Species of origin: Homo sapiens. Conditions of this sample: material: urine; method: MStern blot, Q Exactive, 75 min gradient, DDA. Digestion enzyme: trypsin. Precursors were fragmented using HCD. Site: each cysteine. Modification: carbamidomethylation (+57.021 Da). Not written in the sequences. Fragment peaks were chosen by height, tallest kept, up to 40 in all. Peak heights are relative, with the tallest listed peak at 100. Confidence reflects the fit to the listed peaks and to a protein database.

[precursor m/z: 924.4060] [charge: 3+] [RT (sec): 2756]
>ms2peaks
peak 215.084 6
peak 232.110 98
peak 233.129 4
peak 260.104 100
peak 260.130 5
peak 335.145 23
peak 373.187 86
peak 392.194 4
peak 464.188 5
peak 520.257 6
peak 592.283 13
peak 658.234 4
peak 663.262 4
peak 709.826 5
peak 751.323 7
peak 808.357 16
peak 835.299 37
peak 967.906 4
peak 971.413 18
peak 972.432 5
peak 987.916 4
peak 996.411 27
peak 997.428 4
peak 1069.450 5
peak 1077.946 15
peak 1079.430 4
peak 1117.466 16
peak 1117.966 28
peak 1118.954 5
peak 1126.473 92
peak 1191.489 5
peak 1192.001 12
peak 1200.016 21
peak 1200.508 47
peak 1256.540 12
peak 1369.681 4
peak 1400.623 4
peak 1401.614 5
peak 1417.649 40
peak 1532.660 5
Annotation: 335.145: y2 +CR, 464.188: y3 +E, 592.283: y4 +K, 808.357: y6 +SE, 971.413: y7 +Y, 1417.649: y11, 1532.660: y12 +N[Deamidated], 967.906: y16(2+), 996.411: y17(2+) +G, 1077.946: y18(2+) +Y, 1126.473: y19(2+) +P, 1200.016: y20(2+) +F, 1256.540: y21(2+) +L, 260.104: b2 +CV, 373.187: b3 +L, 520.257: b4 +F, 1400.623: y11-NH3, 987.916: y17-NH3(2+), 1069.450: y18-NH3(2+), 1117.466: y19-H2O(2+), 1117.966: y19-NH3(2+), 1191.489: y20-NH3(2+), 232.110: a2, 1192.001: y20-NH3(2+) M+1, 1200.508: y20(2+) M+1, 1401.614: y11-NH3 M+1
First choice: CVLFPYGGCQGN[Deamidated]GNKFYSEKECR, 0.95
Chemical formula: C119H175N33O38S3
Monoisotopic mass: 2770.1938 Da
Error: +0.9 ppm
Explained intensity: 88%
Protein match: Protein AMBP (AMBP, P02760)
Observed mass: 2770.196 Da